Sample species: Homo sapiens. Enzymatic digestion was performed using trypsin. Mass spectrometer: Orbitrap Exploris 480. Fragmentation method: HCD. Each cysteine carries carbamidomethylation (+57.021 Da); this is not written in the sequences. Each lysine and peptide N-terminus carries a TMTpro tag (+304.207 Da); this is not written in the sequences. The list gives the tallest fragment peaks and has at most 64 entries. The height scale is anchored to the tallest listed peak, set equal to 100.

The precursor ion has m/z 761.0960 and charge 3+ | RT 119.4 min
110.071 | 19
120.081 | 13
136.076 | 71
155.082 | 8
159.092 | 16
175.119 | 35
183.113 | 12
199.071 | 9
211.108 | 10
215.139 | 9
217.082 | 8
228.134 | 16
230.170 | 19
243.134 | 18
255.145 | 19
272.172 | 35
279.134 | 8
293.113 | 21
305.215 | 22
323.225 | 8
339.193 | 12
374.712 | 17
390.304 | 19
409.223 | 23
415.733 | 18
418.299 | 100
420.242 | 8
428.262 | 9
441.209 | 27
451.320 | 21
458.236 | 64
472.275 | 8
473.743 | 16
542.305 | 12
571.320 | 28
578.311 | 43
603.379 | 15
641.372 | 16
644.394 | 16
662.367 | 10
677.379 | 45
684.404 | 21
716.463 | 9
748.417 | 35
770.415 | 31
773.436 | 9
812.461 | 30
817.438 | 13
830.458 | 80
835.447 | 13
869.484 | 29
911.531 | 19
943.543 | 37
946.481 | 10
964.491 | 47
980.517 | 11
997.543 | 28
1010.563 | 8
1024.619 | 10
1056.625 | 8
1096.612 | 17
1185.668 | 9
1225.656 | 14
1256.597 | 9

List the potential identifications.
IPEEGLLEVQVEVNGVPR 99%

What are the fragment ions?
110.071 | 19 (?)
120.081 | 13 (?)
136.076 | 71 (?)
155.082 | 8 (?)
159.092 | 16 (?)
175.119 | 35 (y1)
183.113 | 12 (?)
199.071 | 9 (?)
211.108 | 10 (?)
215.139 | 9 (internal LE-28)
217.082 | 8 (?)
228.134 | 16 (internal VQ)
230.170 | 19 (?)
243.134 | 18 (internal LE)
255.145 | 19 (y2-17)
272.172 | 35 (y2)
279.134 | 8 (?)
293.113 | 21 (?)
305.215 | 22 (tag ion)
323.225 | 8 (?)
339.193 | 12 (?)
374.712 | 17 (?)
390.304 | 19 (a1)
409.223 | 23 (?)
415.733 | 18 (?)
418.299 | 100 (b1)
420.242 | 8 (?)
428.262 | 9 (y4)
441.209 | 27 (?)
451.320 | 21 (?)
458.236 | 64 (?)
472.275 | 8 (?)
473.743 | 16 (?)
542.305 | 12 (y5)
571.320 | 28 (?)
578.311 | 43 (?)
603.379 | 15 (?)
641.372 | 16 (y6)
644.394 | 16 (b3)
662.367 | 10 (?)
677.379 | 45 (?)
684.404 | 21 (?)
716.463 | 9 (?)
748.417 | 35 (?)
770.415 | 31 (y7)
773.436 | 9 (b4)
812.461 | 30 (?)
817.438 | 13 (?)
830.458 | 80 (b5)
835.447 | 13 (?)
869.484 | 29 (y8)
911.531 | 19 (?)
943.543 | 37 (b6)
946.481 | 10 (?)
964.491 | 47 (?)
980.517 | 11 (y9-17)
997.543 | 28 (y9)
1010.563 | 8 (?)
1024.619 | 10 (?)
1056.625 | 8 (b7)
1096.612 | 17 (y10)
1185.668 | 9 (b8)
1225.656 | 14 (y11)
1256.597 | 9 (?)
Probable second peptide in the scan: DSAVASEYELVQLLPGER, 3+, precursor 760.74. Ions: y4 458.236, y5 571.320, b3 578.311, b4 677.379, y6 684.404, b5 748.417, y7 812.461, b6 835.447, y8 911.531, b7 964.491, y9 1024.619, b9 1256.597